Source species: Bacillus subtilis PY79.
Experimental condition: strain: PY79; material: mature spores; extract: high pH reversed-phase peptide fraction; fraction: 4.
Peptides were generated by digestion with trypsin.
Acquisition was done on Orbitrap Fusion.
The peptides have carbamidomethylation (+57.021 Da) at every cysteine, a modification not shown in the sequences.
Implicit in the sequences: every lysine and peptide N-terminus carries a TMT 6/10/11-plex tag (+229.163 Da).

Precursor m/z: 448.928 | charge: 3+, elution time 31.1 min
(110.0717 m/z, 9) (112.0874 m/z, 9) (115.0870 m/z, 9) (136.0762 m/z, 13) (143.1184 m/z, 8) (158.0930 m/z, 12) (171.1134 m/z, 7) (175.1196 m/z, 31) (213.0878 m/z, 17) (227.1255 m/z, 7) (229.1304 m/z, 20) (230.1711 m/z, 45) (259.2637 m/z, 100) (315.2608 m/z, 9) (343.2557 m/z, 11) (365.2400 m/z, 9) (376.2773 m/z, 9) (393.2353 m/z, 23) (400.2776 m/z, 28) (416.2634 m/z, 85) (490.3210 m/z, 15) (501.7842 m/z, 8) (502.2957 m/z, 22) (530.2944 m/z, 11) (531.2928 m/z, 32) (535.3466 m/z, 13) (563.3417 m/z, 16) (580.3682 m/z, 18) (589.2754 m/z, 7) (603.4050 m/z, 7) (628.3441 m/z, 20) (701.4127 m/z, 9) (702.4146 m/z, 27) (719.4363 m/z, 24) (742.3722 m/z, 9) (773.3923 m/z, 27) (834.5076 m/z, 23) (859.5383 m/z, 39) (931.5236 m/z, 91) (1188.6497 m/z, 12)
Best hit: YHPDINK
Reliability: secure
Molecular formula: C56[13C]8H99N13[15N]2O16; Bonds covered: 5 of 6; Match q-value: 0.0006; Observed mass: 1343.762 Da; Residues the ladder does not order: P3-D4
Interpreted peaks: 110.0717 imm(H) | 136.0762 imm(Y) | 230.1711 whole tag | 365.2400 a1 | 376.2773 y1 | 393.2353 b1 | 490.3210 y2 | 502.2957 a2 | 530.2944 b2 | 603.4050 y3 | 701.4127 y4-NH3 | 742.3722 b4